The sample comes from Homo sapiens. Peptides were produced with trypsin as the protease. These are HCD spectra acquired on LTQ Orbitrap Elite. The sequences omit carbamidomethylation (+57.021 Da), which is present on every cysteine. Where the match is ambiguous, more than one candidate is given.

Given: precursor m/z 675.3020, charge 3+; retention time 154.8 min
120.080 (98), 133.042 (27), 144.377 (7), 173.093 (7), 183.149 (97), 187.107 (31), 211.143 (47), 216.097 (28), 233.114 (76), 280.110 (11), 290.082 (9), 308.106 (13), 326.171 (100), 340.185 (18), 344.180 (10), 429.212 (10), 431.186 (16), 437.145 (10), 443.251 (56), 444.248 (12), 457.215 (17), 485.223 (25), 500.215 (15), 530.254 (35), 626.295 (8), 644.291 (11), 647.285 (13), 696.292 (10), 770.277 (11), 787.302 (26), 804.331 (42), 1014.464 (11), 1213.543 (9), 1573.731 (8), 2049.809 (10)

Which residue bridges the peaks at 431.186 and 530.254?
Subtraction gives 99.068, which matches the residue mass of valine (V) (99.068).

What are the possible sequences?
TNTNVNCPIECFMPLDV (prob. 99%)

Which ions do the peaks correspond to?
120.08 is Imm-F, 133.04 is Imm-C(cam), 183.15 is internal PI-CO, 211.14 is internal PI, 216.10 is b2, 233.11 is y2, 280.11 is internal CF-CO, 290.08 is internal EC, 308.11 is internal CF, 326.17 is internal PLD, 340.19 is internal PIE, 431.19 is b4, 437.15 is internal ECF, 443.25 is y4, 500.22 is internal CPIE, 530.25 is b5, 626.30 is b6-H2O, 644.29 is b6, 647.29 is internal PIECF, 787.30 is b7-NH3, 804.33 is b7, 1014.46 is b9

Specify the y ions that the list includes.
y2 and y4.